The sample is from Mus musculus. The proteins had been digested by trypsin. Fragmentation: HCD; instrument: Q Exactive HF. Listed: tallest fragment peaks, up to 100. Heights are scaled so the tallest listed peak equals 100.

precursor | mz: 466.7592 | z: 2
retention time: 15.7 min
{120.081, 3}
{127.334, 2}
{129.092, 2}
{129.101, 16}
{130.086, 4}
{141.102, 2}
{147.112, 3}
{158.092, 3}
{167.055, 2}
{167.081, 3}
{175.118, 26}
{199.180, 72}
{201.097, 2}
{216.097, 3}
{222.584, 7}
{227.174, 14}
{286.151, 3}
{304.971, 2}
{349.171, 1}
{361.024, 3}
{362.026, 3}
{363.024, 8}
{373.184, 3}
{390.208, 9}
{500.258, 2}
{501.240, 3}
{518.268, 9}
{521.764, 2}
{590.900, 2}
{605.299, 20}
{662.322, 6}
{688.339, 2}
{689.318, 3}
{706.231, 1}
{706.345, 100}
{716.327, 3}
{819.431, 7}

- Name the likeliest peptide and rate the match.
  1. LITSQSQR	0.99

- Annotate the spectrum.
  y1-NH3 (158.092) | y1 (175.118) | a2 (199.180) | SQ internal (216.097) | b2 (227.174) | y2-NH3 (286.151) | y3-NH3 (373.184) | y3 (390.208) | y4-H2O (500.258) | y4-NH3 (501.240) | y4 (518.268) | y5 (605.299) | y6-H2O (688.339) | y6-NH3 (689.318) | y6 (706.345) | y7 (819.431)

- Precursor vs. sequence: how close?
  The calculated value is m/z 466.7616, and the resulting error is -5.2 ppm.